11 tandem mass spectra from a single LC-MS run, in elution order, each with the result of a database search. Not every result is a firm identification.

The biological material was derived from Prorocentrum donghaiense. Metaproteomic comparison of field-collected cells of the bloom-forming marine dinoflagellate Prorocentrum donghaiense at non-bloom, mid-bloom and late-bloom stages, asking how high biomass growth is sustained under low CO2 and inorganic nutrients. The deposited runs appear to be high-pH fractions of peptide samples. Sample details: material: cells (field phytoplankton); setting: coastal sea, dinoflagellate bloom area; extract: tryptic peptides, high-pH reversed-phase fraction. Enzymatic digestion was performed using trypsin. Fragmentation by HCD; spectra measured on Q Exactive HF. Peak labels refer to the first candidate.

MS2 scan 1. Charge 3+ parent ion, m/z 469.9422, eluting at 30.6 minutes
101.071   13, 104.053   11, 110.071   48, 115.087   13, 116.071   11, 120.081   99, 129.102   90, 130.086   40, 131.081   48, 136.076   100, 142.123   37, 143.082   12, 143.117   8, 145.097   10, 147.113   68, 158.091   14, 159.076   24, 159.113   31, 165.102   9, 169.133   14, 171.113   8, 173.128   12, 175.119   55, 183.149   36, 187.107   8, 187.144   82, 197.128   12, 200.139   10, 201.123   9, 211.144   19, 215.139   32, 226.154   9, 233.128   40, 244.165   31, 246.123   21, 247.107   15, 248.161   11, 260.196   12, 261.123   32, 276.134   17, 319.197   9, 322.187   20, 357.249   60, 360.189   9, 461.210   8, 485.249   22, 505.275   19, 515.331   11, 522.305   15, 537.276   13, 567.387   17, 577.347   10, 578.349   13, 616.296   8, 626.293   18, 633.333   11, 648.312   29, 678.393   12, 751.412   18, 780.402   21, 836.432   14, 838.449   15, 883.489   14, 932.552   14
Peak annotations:
110.071: Imm-H
129.102: y(1)-H2O
130.086: y(1)-NH3
136.076: Imm-Y
147.113: y(1)
187.144: a(2)
197.128: b(2)-H2O
215.139: b(2)
260.196: y(2)
357.249: y(3)
360.189: internal-PYV
567.387: y(5)
626.293: internal-PYVEH
932.552: y(8)
Best candidate: ITPYVEHPIPIK as its M+1 isotope
Confidence: 99%

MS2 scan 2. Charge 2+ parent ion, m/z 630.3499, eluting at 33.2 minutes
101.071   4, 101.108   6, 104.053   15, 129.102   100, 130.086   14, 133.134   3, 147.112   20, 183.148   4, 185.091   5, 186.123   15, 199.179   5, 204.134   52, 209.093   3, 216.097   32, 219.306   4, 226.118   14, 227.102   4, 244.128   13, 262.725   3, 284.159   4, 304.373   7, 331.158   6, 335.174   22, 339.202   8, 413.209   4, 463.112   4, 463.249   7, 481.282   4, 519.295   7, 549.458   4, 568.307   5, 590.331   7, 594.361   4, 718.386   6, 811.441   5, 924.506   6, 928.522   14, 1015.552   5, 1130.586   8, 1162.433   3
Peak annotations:
101.071: Imm-Q
101.108: a(1)
104.053: Imm-M
129.102: y(1)-H2O
130.086: y(1)-NH3
147.112: y(1)
185.091: internal-SP
186.123: y(2)-H2O
204.134: y(2)
226.118: b(2)-H2O
227.102: b(2)-NH3
244.128: b(2)
331.158: b(3)
335.174: y(3)
339.202: internal-PLQ
519.295: y(5)
590.331: y(6)
594.361: internal-PLQAAL
718.386: y(7)
811.441: b(8)
924.506: b(9)
928.522: y(9)
1015.552: y(10)
1130.586: y(11)
Best candidate: KDSPLQAALMGK as its M+1 isotope
Confidence: 99%

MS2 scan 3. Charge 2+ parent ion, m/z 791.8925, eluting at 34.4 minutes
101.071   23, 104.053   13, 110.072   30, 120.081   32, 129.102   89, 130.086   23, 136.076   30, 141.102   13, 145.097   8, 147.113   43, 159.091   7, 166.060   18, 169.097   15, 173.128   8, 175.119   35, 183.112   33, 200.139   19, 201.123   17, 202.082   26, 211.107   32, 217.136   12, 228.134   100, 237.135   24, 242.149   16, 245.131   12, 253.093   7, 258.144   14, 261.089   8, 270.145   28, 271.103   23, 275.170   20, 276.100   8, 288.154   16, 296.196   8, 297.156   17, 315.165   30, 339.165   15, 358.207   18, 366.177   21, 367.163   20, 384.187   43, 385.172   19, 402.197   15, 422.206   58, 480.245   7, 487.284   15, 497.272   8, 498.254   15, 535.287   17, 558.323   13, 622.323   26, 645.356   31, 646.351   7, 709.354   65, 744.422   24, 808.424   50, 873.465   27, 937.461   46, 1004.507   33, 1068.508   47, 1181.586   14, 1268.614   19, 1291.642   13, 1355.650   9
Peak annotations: nothing assigned
Best candidate: unassigned

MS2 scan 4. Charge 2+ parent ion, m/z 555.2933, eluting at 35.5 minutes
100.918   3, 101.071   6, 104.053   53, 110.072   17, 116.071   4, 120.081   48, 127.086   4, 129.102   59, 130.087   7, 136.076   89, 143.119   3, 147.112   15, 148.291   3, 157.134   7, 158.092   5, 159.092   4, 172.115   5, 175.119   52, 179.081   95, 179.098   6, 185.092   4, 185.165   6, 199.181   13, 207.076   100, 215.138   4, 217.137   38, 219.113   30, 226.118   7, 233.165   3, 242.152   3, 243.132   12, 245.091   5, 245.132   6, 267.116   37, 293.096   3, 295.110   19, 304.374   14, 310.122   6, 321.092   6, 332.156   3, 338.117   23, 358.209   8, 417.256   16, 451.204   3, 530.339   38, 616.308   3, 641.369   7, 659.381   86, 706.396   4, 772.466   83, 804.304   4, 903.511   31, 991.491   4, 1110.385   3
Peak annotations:
104.053: Imm-M
136.076: Imm-Y
158.092: y(1)-NH3
175.119: y(1)
179.081: a(1)
207.076: b(1)
215.138: internal-IE-CO
217.137: internal-MI-CO
243.132: internal-IE
245.132: internal-MI
310.122: a(2)
338.117: b(2)
417.256: y(3)
451.204: b(3)
530.339: y(4)
641.369: y(5)-H2O
659.381: y(5)
772.466: y(6)
903.511: y(7)
Best candidate: (+43.01)-YMIELNKR
Confidence: 85%
Competing matches: other (prob. 15%)

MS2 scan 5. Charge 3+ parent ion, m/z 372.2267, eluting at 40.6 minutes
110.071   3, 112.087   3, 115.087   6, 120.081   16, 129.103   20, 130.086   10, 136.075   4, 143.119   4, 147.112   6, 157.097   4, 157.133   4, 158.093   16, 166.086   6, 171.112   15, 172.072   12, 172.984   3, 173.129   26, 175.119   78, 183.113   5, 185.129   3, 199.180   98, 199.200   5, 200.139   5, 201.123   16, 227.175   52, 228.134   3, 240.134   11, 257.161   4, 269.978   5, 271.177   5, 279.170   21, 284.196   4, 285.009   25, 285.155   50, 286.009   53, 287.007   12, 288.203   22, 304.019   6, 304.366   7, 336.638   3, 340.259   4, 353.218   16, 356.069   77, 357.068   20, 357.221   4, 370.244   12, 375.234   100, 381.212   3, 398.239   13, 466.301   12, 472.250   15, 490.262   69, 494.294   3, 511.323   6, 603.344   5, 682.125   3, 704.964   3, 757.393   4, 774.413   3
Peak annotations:
112.087: Imm-R-NH3
143.119: internal-LG-CO
158.093: y(1)-NH3
171.112: internal-LG
172.072: internal-GN
173.129: internal-SL-CO
175.119: y(1)
183.113: internal-SL-H2O
199.180: a(2)
200.139: internal-NI-CO
201.123: internal-SL
227.175: b(2)
228.134: internal-NI
271.177: y(2)-NH3
284.196: internal-ILG
285.155: internal-LGN
288.203: y(2)
340.259: b(3)
357.221: y(3)-H2O
375.234: y(3)
398.239: internal-ILGN
472.250: y(4)-H2O
490.262: y(4)
494.294: b(5)-NH3
511.323: b(5)
603.344: y(5)
774.413: y(7)
Best candidate: LILGNIDSLR as its M+1 isotope
Confidence: 99%

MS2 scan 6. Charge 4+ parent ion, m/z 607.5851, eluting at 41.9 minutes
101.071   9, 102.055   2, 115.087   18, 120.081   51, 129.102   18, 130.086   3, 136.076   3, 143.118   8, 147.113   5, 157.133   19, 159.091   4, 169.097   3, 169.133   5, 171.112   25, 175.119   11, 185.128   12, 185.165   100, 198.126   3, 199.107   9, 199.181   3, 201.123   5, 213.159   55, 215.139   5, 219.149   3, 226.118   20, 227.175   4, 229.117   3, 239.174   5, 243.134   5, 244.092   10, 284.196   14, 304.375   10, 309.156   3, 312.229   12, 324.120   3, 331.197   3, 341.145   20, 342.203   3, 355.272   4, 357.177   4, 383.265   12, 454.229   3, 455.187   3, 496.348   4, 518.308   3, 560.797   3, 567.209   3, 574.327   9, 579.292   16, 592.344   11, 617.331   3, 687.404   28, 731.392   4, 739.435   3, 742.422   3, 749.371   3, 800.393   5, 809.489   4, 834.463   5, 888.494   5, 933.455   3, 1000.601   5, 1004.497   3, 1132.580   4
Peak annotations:
101.071: Imm-Q
102.055: Imm-E
136.076: Imm-Y
175.119: y(1)
185.165: a(2)
213.159: b(2)
284.196: internal-IVA
312.229: b(3)
341.145: internal-ENP
342.203: internal-DII
355.272: a(4)
357.177: internal-IEN
383.265: b(4)
454.229: internal-IENP
455.187: internal-NPQD
496.348: b(5)
560.797: y(10)²⁺
579.292: y(5)
617.331: y(11)²⁺
731.392: y(13)²⁺
739.435: b(7)
933.455: y(8)-NH3
1004.497: y(9)-NH3
Best candidate: VIVAIENPQDIIVASQRPYGSR as its M+2 isotope
Confidence: 85%
Competing matches: other (prob. 15%)

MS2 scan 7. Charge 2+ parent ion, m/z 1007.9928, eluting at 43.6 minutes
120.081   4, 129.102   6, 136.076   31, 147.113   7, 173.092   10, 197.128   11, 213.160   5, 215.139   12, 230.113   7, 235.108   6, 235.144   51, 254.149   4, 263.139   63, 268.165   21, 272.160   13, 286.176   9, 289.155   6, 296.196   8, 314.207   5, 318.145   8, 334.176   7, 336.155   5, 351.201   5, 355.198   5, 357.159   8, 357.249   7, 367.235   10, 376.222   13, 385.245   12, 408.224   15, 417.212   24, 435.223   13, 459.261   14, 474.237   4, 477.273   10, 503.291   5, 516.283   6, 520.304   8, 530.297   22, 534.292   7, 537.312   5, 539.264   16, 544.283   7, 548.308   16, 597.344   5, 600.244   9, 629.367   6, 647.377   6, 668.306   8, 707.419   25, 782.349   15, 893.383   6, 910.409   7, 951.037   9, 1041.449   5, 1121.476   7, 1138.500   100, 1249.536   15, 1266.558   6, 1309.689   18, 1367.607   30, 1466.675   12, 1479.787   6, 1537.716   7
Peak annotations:
120.081: Imm-F
129.102: y(1)-H2O
136.076: Imm-Y
147.113: y(1)
173.092: internal-TA
197.128: internal-LT-H2O
213.160: internal-VL
215.139: internal-LT
230.113: internal-TQ
235.144: a(2)
254.149: internal-TAV-H2O
263.139: b(2)
268.165: internal-LTA-H2O
272.160: internal-TAV
286.176: internal-LTA
296.196: internal-VLT-H2O
314.207: internal-VLT
334.176: y(3)-NH3
351.201: y(3)
357.159: internal-QPM
376.222: b(3)
385.245: internal-VLTA
408.224: y(4)
459.261: b(4)-H2O
477.273: b(4)
530.297: b(5)-H2O
539.264: y(5)
548.308: b(5)
600.244: internal-PMQNE
629.367: b(6)-H2O
647.377: b(6)
668.306: y(6)
782.349: y(7)
893.383: y(8)-NH3
910.409: y(8)
1041.449: y(9)
1121.476: y(10)-NH3
1138.500: y(10)
1249.536: y(11)-NH3
1266.558: y(11)
1367.607: y(12)
1466.675: y(13)
1537.716: y(14)
Best candidate: YVLTAVTQPMQNEMGGFK as its M+1 isotope
Confidence: 99%

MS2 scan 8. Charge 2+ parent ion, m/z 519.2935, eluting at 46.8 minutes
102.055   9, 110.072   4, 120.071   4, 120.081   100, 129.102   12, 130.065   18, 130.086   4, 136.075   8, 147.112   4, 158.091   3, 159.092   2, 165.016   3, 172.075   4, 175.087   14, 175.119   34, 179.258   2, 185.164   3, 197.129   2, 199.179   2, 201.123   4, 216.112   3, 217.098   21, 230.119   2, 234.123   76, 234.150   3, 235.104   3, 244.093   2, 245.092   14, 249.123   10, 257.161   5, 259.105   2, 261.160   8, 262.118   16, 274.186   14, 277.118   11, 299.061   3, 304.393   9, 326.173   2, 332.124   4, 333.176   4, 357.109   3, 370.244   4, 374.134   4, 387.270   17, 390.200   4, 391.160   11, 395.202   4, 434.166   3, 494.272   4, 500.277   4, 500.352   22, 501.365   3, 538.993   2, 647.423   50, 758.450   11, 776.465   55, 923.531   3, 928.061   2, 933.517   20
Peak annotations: nothing assigned
Best candidate: no confident match

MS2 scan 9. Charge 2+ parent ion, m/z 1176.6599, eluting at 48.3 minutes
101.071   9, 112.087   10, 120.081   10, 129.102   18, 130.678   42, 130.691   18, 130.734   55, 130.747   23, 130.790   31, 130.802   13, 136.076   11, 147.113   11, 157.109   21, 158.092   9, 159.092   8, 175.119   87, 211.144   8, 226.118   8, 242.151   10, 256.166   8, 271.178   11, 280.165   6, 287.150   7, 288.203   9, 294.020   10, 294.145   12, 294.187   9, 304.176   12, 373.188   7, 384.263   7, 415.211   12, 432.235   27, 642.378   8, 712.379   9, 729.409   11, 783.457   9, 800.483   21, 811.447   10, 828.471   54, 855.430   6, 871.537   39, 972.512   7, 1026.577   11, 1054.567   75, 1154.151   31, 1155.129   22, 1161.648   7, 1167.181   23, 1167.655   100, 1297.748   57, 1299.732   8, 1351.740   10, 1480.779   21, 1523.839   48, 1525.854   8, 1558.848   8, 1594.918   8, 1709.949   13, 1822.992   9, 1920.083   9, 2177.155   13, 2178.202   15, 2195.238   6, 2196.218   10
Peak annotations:
101.071: Imm-Q
112.087: Imm-R-NH3
120.081: Imm-F
157.109: y(1)-H2O
158.092: y(1)-NH3
175.119: y(1)
211.144: internal-PI
226.118: internal-QP
242.151: internal-IQ
271.178: y(2)-NH3
287.150: b(2)-NH3
288.203: y(2)
304.176: b(2)
373.188: internal-FQP
384.263: y(3)-NH3
415.211: b(3)-NH3
432.235: b(3)
642.378: b(5)
712.379: b(6)-NH3
729.409: b(6)
800.483: a(7)
811.447: b(7)-NH3
828.471: b(7)
871.537: y(7)
1026.577: a(9)
1054.567: b(9)
1167.655: p-NH3²⁺
1297.748: y(11)
1351.740: b(12)
1480.779: b(13)
1523.839: y(13)
1709.949: y(15)
1822.992: b(16)
1920.083: y(17)
2178.202: y(19)-NH3
Best candidate: RFQPISVPEPTVEQTIQILR as its M+1 isotope
Confidence: 99%

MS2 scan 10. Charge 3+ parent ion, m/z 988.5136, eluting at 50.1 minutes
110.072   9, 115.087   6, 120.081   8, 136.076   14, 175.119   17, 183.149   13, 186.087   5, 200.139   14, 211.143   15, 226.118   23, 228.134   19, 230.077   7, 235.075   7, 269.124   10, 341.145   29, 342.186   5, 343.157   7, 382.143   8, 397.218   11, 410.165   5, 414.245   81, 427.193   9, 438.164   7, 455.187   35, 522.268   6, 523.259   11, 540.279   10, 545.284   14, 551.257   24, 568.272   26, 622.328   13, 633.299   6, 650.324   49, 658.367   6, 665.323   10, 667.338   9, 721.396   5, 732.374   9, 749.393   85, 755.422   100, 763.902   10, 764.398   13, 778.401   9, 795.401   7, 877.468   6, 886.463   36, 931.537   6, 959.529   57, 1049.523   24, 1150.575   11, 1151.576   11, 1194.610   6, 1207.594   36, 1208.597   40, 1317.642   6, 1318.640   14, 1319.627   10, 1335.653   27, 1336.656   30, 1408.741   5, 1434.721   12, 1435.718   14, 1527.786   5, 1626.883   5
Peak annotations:
110.072: Imm-H
136.076: Imm-Y
175.119: y(1)
183.149: internal-PL-CO
200.139: a(2)
211.143: internal-PL
228.134: b(2)
230.077: internal-DN
342.186: internal-MPL
397.218: y(4)-NH3
414.245: y(4)
523.259: a(5)
545.284: y(5)
551.257: b(5)
658.367: y(6)
755.422: y(7)
763.902: b(14)-NH3²⁺
764.398: b(14)-NH3²⁺ isotope
886.463: y(8)
1049.523: y(9)
1150.575: y(10)
1151.576: y(10) isotope
1207.594: y(11)
1208.597: y(11) isotope
Best candidate: NLADHIVP(+15.99)LP(+15.99)VDNLVNGTYMPLMPAAR
Confidence: 40%
Competing matches: other (prob. 60%)

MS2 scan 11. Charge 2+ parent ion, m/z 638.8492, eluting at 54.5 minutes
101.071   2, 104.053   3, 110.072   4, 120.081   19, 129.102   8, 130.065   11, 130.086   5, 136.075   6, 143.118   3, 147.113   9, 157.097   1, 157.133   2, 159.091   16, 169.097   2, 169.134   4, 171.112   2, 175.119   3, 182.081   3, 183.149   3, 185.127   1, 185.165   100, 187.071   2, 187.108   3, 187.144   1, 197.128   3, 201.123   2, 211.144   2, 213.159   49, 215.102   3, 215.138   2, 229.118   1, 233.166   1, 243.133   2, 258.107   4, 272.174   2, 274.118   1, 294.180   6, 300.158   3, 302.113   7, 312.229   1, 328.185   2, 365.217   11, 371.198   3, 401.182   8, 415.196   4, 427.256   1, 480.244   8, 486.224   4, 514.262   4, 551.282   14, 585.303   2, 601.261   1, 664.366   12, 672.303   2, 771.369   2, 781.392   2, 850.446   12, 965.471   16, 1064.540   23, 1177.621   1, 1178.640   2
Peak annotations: nothing assigned
Best candidate: unknown